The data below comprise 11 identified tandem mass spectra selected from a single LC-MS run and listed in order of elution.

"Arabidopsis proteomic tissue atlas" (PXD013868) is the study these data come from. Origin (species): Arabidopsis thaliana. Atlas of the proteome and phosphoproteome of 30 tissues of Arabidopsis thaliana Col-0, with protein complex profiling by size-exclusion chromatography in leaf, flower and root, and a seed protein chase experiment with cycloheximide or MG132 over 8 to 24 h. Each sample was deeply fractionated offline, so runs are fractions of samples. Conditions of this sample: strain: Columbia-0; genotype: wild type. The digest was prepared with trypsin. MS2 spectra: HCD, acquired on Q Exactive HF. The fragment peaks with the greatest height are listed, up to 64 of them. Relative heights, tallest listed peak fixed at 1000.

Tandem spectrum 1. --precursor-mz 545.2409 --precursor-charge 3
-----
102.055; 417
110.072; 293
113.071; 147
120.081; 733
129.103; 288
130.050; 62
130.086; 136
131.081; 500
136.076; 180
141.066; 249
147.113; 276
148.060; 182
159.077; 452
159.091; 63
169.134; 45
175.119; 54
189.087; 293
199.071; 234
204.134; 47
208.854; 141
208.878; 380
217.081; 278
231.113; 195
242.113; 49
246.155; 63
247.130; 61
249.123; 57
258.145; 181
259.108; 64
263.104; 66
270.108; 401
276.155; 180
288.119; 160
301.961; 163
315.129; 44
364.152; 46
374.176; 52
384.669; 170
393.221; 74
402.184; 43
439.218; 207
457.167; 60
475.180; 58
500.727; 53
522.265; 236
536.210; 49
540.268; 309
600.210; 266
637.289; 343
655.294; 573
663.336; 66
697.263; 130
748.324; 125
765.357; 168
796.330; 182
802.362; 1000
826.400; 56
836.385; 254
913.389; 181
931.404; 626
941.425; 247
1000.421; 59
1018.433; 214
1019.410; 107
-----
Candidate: M[Oxidation]AEHDPVAQDEFAR selected as M+2, probability 95%
Assigned peaks: 102.06 (imm. E) | 110.07 (imm. H) | 120.08 (imm. F) | 175.12 (y1) | 246.16 (y2) | 315.13 (AQD internal) | 374.18 (y6-H2O²⁺) | 393.22 (y3) | 522.27 (y4) | 536.21 (b5-CH4SO) | 600.21 (b5) | 637.29 (y5) | 697.26 (b6) | 748.32 (y6-NH3) | 765.36 (y6) | 796.33 (b7) | 836.39 (y7)

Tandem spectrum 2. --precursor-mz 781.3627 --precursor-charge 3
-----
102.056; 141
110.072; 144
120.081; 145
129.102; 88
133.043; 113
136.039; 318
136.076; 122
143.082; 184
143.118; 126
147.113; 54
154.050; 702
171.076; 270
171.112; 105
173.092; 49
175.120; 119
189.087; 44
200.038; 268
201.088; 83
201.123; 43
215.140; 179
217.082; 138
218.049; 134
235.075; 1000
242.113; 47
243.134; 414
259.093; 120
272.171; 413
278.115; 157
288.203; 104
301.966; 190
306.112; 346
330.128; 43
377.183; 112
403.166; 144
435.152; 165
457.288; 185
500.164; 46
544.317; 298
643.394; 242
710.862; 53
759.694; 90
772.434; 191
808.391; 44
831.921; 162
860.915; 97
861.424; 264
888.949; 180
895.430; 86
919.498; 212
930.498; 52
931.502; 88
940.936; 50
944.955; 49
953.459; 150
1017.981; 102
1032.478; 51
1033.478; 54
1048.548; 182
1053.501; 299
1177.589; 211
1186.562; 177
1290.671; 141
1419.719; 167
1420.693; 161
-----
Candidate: SM[Oxidation]AEENGSVELEEFEVSGKPR selected as M+2, probability 99%
Assigned peaks: 102.06 (imm. E) | 120.08 (imm. F) | 171.08 (b2-CH4SO) | 173.09 (AE-CO internal) | 175.12 (y1) | 201.09 (AE internal) | 215.14 (EL-CO internal) | 235.08 (b2) | 242.11 (b3-CH4SO) | 243.13 (EL internal) | 259.09 (EE internal) | 272.17 (y2) | 278.12 (a3) | 306.11 (b3) | 330.13 (AEE internal) | 435.15 (b4) | 457.29 (y4) | 544.32 (y5) | 643.39 (y6) | 772.43 (y7) | 831.92 (y15²⁺) | 888.95 (y16²⁺) | 919.50 (y8) | 944.96 (y17-NH3²⁺) | 953.46 (y17²⁺) | 1017.98 (y18²⁺) | 1048.55 (y9) | 1053.50 (y19²⁺) | 1177.59 (y10) | 1290.67 (y11) | 1419.72 (y12)

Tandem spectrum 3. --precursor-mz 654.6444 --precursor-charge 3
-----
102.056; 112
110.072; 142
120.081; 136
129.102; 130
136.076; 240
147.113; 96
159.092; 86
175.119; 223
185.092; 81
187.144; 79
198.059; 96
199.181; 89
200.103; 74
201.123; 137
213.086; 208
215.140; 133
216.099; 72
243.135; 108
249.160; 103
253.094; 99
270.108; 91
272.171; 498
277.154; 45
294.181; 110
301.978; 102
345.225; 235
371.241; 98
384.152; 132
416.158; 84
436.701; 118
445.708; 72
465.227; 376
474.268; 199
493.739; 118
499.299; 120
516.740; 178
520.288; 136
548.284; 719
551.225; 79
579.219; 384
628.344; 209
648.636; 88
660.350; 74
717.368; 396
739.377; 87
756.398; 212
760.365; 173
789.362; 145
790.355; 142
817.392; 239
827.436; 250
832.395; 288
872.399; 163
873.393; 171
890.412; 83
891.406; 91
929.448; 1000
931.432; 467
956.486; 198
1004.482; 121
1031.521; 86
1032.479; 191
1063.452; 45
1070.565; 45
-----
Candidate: DRYIPDGNTPDGWEGLR selected as M+1, probability 99%
Assigned peaks: 102.06 (imm. E) | 136.08 (imm. Y) | 159.09 (imm. W) | 175.12 (y1) | 185.09 (PD-CO internal) | 213.09 (PD internal) | 216.10 (NT internal) | 249.16 (YI-CO internal) | 270.11 (PDG internal) | 277.15 (YI internal) | 345.23 (y3) | 384.15 (PDGN internal) | 465.23 (y8²⁺) | 474.27 (y4) | 516.74 (b9²⁺) | 520.29 (a4) | 548.28 (b4) | 648.64 (parent-NH3³⁺) | 660.35 (y5) | 717.37 (y6) | 760.37 (b6) | 817.39 (b7) | 832.40 (y7) | 929.45 (y8) | 931.43 (b8) | 1004.48 (a9) | 1032.48 (b9)

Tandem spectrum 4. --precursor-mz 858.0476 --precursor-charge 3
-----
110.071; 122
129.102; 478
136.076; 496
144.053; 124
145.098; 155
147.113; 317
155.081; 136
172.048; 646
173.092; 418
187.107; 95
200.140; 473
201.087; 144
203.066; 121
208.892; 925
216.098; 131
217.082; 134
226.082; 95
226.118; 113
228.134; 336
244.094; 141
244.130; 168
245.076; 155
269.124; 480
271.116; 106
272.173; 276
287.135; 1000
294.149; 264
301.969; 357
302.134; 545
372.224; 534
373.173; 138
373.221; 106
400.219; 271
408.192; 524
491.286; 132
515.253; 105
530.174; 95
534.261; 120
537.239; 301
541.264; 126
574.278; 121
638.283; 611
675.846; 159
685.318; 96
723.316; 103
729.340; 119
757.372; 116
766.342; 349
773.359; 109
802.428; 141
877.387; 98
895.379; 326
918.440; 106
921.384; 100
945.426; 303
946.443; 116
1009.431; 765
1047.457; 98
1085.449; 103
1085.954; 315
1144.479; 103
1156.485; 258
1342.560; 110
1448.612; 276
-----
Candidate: ATNIDDVDKTMDEINEQTENM[Oxidation]K selected as M+2, probability 99%
Assigned peaks: 129.10 (y1-H2O) | 145.10 (a2) | 147.11 (y1) | 155.08 (b2-H2O) | 173.09 (b2) | 200.14 (NI-CO internal) | 216.10 (TN internal) | 217.08 (DE-CO internal) | 226.08 (NE-H2O internal) | 228.13 (NI internal) | 244.09 (NE internal) | 244.13 (DK internal) | 245.08 (DE internal) | 269.12 (y4²⁺) | 287.14 (b3) | 294.15 (y2) | 372.22 (a4) | 400.22 (b4) | 408.19 (y3) | 515.25 (b5) | 537.24 (y4) | 638.28 (y5) | 729.34 (b7) | 766.34 (y6) | 877.39 (y7-H2O) | 895.38 (y7) | 921.38 (y15²⁺) | 945.43 (y8-CH4SO) | 1009.43 (y8) | 1085.95 (y18²⁺) | 1448.61 (b13)

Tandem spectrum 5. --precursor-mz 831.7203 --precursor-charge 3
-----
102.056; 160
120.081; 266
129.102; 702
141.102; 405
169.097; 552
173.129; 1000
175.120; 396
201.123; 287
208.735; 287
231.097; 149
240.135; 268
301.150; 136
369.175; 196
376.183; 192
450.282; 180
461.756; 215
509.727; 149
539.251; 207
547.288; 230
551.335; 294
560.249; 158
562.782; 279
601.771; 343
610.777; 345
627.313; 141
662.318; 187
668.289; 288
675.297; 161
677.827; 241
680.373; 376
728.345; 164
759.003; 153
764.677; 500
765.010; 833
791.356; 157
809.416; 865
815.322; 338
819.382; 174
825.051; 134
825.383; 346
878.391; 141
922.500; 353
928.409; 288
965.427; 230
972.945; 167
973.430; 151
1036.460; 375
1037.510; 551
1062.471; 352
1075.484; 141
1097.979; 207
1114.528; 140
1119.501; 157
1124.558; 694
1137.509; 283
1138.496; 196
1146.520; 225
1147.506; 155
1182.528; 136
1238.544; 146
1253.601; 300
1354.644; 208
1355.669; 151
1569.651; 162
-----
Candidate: KGDFVDESSATTESDIEETFKR selected as M+2, probability 99%
Assigned peaks: 102.06 (imm. E) | 120.08 (imm. F) | 169.10 (b2-NH3) | 175.12 (y1) | 231.10 (TE internal) | 301.15 (b3) | 450.28 (y3) | 461.76 (y7²⁺) | 509.73 (b10-H2O²⁺) | 547.29 (b5) | 551.34 (y4) | 560.25 (b11-H2O²⁺) | 562.78 (y9²⁺) | 610.78 (b12-H2O²⁺) | 627.31 (y10²⁺) | 662.32 (b6) | 675.30 (b13-H2O²⁺) | 677.83 (y11²⁺) | 680.37 (y5) | 728.35 (y12²⁺) | 791.36 (b7) | 809.42 (y6) | 825.05 (parent-H2O³⁺) | 825.38 (parent-NH3³⁺) | 878.39 (b8) | 922.50 (y7) | 965.43 (b9) | 972.95 (y17²⁺) | 1036.46 (b10) | 1119.50 (b11-H2O) | 1124.56 (y9) | 1137.51 (b11) | 1238.54 (b12) | 1253.60 (y10) | 1354.64 (y11) | 1569.65 (b15)

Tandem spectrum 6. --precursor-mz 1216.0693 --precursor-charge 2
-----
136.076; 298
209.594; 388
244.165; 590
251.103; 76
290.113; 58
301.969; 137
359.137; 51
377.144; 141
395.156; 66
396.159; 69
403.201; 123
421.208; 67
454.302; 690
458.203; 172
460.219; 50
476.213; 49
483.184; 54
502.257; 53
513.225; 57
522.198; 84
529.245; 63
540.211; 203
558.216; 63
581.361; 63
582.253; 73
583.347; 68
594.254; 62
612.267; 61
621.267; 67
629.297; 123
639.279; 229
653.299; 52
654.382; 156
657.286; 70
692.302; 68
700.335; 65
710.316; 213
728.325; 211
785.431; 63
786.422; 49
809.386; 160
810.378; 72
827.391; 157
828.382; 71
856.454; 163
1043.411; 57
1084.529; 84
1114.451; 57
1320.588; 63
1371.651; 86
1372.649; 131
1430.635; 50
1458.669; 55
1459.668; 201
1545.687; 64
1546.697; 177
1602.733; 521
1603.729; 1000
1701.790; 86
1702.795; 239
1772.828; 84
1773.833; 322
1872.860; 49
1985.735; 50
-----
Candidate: GSYSYVAVGSSGDDLDAMAEPLPK selected as M+2, probability 99%
Assigned peaks: 136.08 (imm. Y) | 244.17 (y2) | 251.10 (SY internal) | 290.11 (b3-H2O) | 377.14 (b4-H2O) | 395.16 (b4) | 421.21 (SYVA internal) | 454.30 (y4) | 540.21 (b5-H2O) | 558.22 (b5) | 583.35 (y5) | 629.30 (a6) | 639.28 (b6-H2O) | 654.38 (y6) | 657.29 (b6) | 710.32 (b7-H2O) | 728.33 (b7) | 785.43 (y7) | 809.39 (b8-H2O) | 827.39 (b8) | 856.45 (y8) | 1371.65 (y13) | 1372.65 (y13 13C) | 1458.67 (y14) | 1459.67 (y14 13C) | 1545.69 (y15) | 1546.70 (y15 13C) | 1602.73 (y16) | 1603.73 (y16 13C) | 1701.79 (y17) | 1702.80 (y17 13C) | 1772.83 (y18) | 1773.83 (y18 13C)

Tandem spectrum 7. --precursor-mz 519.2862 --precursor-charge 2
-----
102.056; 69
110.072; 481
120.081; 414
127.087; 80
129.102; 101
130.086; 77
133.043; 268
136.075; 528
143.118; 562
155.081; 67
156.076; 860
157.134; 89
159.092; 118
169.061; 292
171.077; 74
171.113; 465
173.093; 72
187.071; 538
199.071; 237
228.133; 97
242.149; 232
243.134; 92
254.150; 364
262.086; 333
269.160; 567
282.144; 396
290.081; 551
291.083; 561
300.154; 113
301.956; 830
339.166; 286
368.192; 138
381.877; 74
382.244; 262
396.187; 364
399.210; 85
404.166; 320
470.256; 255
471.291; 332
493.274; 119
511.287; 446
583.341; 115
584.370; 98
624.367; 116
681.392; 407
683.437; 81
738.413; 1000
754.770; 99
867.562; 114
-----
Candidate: EGLGGLELLH, probability 99%
Assigned peaks: 102.06 (a1) | 110.07 (imm. H) | 143.12 (GL-CO internal) | 156.08 (y1) | 169.06 (b2-H2O) | 171.11 (GL internal) | 187.07 (b2) | 228.13 (GLG internal) | 243.13 (LE internal) | 269.16 (y2) | 282.14 (b3-H2O) | 300.15 (b3) | 339.17 (b4-H2O) | 382.24 (y3) | 396.19 (b5-H2O) | 493.27 (y4-H2O) | 511.29 (y4) | 624.37 (y5) | 681.39 (y6) | 738.41 (y7)

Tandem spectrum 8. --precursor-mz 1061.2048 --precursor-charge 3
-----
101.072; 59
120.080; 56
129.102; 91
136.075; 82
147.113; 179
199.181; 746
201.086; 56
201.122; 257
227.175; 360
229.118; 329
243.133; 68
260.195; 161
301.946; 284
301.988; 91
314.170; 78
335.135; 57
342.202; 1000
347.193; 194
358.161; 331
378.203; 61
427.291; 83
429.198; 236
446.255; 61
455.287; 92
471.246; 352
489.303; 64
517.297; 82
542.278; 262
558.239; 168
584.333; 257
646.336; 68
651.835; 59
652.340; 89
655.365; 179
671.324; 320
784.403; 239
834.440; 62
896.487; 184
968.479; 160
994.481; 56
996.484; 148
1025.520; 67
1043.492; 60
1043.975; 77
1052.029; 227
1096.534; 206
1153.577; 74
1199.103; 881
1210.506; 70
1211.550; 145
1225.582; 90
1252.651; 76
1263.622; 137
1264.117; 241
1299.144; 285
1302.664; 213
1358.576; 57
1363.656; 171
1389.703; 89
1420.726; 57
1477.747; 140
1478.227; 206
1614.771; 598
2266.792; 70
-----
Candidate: LIDLEAEPC[Carbamidomethyl]EVRPAVGEPAFNQVEAVAEK selected as M+1, probability 90%
Assigned peaks: 101.07 (imm. Q) | 120.08 (imm. F) | 129.10 (y1-H2O) | 147.11 (y1) | 199.18 (a2) | 201.09 (EA internal) | 201.12 (ID-CO internal) | 227.18 (b2) | 229.12 (ID internal) | 243.13 (LE internal) | 314.17 (LEA internal) | 342.20 (b3) | 347.19 (y3) | 358.16 (DLE internal) | 427.29 (a4) | 429.20 (DLEA internal) | 446.26 (y4) | 455.29 (b4) | 471.25 (IDLE internal) | 517.30 (y5) | 584.33 (b5) | 646.34 (y6) | 651.84 (y12²⁺) | 652.34 (y12²⁺ 13C) | 655.37 (b6) | 784.40 (b7) | 1199.10 (y22²⁺) | 1263.62 (y23²⁺) | 1264.12 (y23²⁺ 13C) | 1299.14 (y24²⁺) | 1302.66 (y12) | 1363.66 (y25²⁺)

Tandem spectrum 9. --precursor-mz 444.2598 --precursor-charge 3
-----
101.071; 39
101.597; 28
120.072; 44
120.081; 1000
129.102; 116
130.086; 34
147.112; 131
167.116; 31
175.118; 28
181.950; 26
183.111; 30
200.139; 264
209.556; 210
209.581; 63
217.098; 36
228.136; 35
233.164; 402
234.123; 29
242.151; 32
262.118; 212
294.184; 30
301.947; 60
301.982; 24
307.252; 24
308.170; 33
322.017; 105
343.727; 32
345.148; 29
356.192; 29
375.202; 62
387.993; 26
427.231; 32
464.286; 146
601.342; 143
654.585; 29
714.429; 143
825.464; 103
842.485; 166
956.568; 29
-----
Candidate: LFNLQLHGLFK selected as M+1, probability 99%
Assigned peaks: 101.07 (imm. Q) | 120.08 (imm. F) | 129.10 (y1-H2O) | 130.09 (y1-NH3) | 147.11 (y1) | 200.14 (NL-CO internal) | 228.14 (NL internal) | 233.16 (a2) | 234.12 (FN-CO internal) | 242.15 (LQ internal) | 262.12 (FN internal) | 294.18 (y2) | 308.17 (LHG internal) | 356.19 (NLQ internal) | 375.20 (b3) | 464.29 (y4) | 601.34 (y5) | 714.43 (y6) | 825.46 (y7-NH3) | 842.49 (y7)

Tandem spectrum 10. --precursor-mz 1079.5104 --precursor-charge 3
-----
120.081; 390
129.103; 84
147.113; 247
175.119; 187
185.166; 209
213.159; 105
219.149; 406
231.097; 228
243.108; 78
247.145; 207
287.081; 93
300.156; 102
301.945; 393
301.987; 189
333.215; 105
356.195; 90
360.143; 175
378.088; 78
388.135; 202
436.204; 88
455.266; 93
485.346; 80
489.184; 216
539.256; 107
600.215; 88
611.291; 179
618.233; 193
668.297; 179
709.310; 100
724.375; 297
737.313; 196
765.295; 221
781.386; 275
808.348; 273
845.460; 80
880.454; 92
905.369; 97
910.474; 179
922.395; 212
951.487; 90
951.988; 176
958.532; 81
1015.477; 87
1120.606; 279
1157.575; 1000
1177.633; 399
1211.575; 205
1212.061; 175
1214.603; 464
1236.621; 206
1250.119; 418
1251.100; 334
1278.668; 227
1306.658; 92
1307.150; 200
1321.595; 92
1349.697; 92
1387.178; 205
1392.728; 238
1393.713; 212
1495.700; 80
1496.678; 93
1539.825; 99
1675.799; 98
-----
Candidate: FVGC[Carbamidomethyl]C[Carbamidomethyl]LANPAEDGSGITHLENLVLESNYR selected as M+1, probability 90%
Assigned peaks: 120.08 (imm. F) | 175.12 (y1) | 185.17 (LV-CO internal) | 213.16 (LV internal) | 219.15 (a2) | 247.15 (b2) | 378.09 (GC[Carbamidomethyl]C[Carbamidomethyl] internal) | 539.26 (y4) | 668.30 (y5) | 737.31 (b6) | 781.39 (y6) | 808.35 (b7) | 880.45 (y7) | 905.37 (b8-NH3) | 922.40 (b8) | 951.49 (y17²⁺) | 951.99 (y17²⁺ 13C) | 1157.58 (y21²⁺) | 1214.60 (y22²⁺) | 1236.62 (y10) | 1250.12 (y23²⁺) | 1306.66 (y24²⁺) | 1307.15 (y24²⁺ 13C) | 1349.70 (y11)

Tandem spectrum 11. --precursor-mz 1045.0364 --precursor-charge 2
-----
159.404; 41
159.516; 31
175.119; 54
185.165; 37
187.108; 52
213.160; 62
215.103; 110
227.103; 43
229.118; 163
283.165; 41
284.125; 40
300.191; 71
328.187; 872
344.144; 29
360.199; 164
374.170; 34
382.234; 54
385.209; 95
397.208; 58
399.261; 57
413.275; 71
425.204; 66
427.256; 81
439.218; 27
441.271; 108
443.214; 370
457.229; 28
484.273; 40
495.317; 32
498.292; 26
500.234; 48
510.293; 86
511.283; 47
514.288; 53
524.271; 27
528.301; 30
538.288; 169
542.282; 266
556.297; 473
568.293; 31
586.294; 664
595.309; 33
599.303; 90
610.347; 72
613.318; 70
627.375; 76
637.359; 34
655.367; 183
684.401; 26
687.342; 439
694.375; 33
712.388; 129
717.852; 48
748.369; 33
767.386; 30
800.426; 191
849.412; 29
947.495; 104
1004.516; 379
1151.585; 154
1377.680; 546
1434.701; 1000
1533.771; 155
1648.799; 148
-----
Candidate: LDVLDVGPEFGFITPEGGAR, probability 99%
Assigned peaks: 175.12 (y1) | 185.17 (VL-CO internal) | 187.11 (DV-CO internal) | 213.16 (VL internal) | 215.10 (DV internal) | 227.10 (PE internal) | 229.12 (b2) | 284.13 (GPE internal) | 300.19 (a3) | 328.19 (b3) | 360.20 (y4) | 374.17 (PEF internal) | 385.21 (LDVG internal) | 413.28 (a4) | 427.26 (VLDV internal) | 441.27 (b4) | 443.21 (DVLD internal) | 528.30 (a5) | 538.29 (b5-H2O) | 556.30 (b5) | 586.29 (y6) | 627.38 (a6) | 637.36 (b6-H2O) | 655.37 (b6) | 687.34 (y7) | 694.38 (b7-H2O) | 712.39 (b7) | 717.85 (y14²⁺) | 767.39 (y15²⁺) | 800.43 (y8) | 947.50 (y9) | 1004.52 (y10) | 1151.59 (y11) | 1377.68 (y13) | 1434.70 (y14) | 1533.77 (y15) | 1648.80 (y16)